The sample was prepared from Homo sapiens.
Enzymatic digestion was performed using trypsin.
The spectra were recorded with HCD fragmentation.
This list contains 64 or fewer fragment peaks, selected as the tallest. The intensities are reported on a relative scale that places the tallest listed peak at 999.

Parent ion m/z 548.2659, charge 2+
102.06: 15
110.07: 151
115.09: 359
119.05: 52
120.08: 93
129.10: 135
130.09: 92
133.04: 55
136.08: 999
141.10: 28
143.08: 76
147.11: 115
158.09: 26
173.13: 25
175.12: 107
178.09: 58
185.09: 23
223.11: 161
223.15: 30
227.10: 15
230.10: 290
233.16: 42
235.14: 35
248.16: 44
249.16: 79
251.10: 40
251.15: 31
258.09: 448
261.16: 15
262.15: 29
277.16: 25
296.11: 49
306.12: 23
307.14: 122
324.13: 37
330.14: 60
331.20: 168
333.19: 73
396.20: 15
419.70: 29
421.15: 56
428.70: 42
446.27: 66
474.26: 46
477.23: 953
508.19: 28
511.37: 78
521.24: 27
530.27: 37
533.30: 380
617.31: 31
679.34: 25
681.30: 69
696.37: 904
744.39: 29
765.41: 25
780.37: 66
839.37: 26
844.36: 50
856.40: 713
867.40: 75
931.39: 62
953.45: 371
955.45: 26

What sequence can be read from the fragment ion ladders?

Precursor m/z 548.2659 at 2+ works out to 1094.517 Da neutral mass.

The y ions, taken from the C-terminus, build up from water plus a proton (19.018):
y1 175.12: +156.10 = R
y2 262.15: +87.03 = S
y3 333.19: +71.04 = A
y4 446.27: +113.08 = L/I
y5 533.30: +87.03 = S
y6 696.37: +163.07 = Y
y7 856.40: +160.03 = C(+57.02)
y8 953.45: +97.05 = P
What is left from the last y ion to MH+: 142.07 = tentatively A + A

So far the sequence reads [142.07 Da]PC(cam)YSLASR, with masses in place of the unread parts. Read L as L or I.

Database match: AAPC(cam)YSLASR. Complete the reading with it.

AA accounts for the 142.07 gap (calc. 142.074).
The whole peptide comes to 1094.518 Da, against 1094.517 measured.

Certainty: 0.99
Peak identities:
a2: 115.09
imm(C(cam)): 133.04
imm(Y): 136.08
b2: 143.08
y1-NH3: 158.09
y1: 175.12
int. YS-CO: 223.11
int. PC(cam)-CO: 230.10
int. YS: 251.10
int. PC(cam): 258.09
y2: 262.15
y3: 333.19
y7-H2O^2: 419.70
int. PC(cam)Y: 421.15
y7^2: 428.70
y4: 446.27
y8^2: 477.23
int. PC(cam)YS: 508.19
y5: 533.30
y6-NH3: 679.34
y6: 696.37
y7-NH3: 839.37
y7: 856.40
y8: 953.45